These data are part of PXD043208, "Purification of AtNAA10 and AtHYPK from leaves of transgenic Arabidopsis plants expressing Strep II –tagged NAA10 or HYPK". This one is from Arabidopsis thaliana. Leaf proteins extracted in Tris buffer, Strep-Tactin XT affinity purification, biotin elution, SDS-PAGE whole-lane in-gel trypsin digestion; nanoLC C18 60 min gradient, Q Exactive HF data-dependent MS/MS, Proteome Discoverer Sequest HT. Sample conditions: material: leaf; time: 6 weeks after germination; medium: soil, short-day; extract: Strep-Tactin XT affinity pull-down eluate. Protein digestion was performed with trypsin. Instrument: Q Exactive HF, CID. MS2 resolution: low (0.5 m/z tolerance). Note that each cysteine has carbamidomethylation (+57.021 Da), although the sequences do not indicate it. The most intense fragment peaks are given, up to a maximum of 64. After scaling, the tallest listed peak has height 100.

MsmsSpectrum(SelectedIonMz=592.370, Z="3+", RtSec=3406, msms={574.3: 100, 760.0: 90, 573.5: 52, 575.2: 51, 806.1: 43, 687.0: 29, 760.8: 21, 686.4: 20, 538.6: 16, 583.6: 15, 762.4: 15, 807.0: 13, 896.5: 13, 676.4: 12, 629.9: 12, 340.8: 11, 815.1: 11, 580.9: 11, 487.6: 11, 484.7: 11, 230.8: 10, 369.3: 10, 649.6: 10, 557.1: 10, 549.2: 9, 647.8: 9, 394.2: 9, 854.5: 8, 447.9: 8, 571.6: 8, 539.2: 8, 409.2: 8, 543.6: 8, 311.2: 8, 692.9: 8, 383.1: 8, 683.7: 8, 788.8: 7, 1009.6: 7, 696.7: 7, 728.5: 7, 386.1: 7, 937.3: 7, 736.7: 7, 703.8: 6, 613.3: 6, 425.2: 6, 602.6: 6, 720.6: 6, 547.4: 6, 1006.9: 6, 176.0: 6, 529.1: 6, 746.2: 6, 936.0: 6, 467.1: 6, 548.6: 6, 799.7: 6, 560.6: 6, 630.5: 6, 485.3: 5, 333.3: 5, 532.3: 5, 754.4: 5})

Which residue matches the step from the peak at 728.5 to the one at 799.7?
Observed 71.2, residue mass 71.0, matched to alanine (A).

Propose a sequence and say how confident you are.
QKFLLAFQAVKQLLK (prob. 98%)

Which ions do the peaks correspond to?
728.5,y_6
799.7,y_7
573.5,y_10++
629.9,y_11++
686.4,y_12++
760.0,y_13++
574.3,b_10++
815.1,b_14++
386.1,b_3-H2O
613.3,b_5-NH3
806.1,b_14-H2O++